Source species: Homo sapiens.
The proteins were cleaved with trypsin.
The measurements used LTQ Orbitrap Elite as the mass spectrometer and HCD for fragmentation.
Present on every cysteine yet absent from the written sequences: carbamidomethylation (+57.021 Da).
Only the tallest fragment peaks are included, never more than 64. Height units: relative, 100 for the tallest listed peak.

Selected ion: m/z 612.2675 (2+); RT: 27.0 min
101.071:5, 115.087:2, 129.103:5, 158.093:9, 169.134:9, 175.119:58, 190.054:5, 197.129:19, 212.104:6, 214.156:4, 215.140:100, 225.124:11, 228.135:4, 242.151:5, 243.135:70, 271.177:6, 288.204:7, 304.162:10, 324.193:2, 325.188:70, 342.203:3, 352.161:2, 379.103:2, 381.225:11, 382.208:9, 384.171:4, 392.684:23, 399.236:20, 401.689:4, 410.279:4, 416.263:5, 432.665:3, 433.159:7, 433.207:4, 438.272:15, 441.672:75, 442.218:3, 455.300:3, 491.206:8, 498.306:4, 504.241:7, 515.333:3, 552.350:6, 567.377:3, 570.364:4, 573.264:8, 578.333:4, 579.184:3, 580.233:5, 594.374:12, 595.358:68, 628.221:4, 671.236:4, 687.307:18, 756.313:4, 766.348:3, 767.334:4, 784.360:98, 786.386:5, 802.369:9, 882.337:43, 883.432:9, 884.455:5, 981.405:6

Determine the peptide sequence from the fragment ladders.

Neutral precursor mass: 1222.520 Da, from m/z 612.2675 at charge 2+.

With water plus a proton (19.018) as the starting point, the y ladder from the C-terminus reads:
y1 175.119: +156.101 = R
y2 304.162: +129.043 = E
y3 433.207: +129.045 = E
y4 504.241: +71.034 = A
y5 671.236: +166.995 = S(+79.97)
y7 882.337: +211.101 = possibly N + P
y8 981.405: +99.068 = V
Taking the last y ion from MH+ leaves 242.12 = possibly E + L/I, or K + N

Beginning at a proton (1.007), read the b ions from the N-terminus:
b2 243.135: +242.128 = possibly E + L/I, or K + N
b3 342.203: +99.068 = V

Putting the steps together: [gap 242.128]V[gap 211.101]S[+79.9663]AEER. This is not a full sequence.

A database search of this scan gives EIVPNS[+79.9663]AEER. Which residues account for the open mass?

242.128: EI, 242.127 by calculation
211.101: PN, 211.096 by calculation
Peptide mass: 1222.523 Da (calculated).

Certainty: very strong
What each peak is: 158.093 [y1-NH3]; 169.134 [int VP-CO]; 175.119 [y1]; 197.129 [int VP]; 212.104 [int PN]; 215.140 [a2]; 225.124 [b2-H2O]; 243.135 [b2]; 304.162 [y2]; 324.193 [b3-H2O]; 342.203 [b3]; 379.103 [int PNS[+79.9663]]; 392.684 [y7-H3PO4(2+)]; 432.665 [y7-H2O(2+)]; 433.159 [y7-NH3(2+)]; 433.207 [y3]; 441.672 [y7(2+)]; 442.218 [y8-H3PO4(2+)]; 491.206 [y8(2+)]; 504.241 [y4]; 573.264 [y5-H3PO4]; 579.184 [int PNS[+79.9663]AE]; 671.236 [y5]; 687.307 [y6-H3PO4]; 784.360 [y7-H3PO4]; 882.337 [y7]; 883.432 [y8-H3PO4]; 981.405 [y8]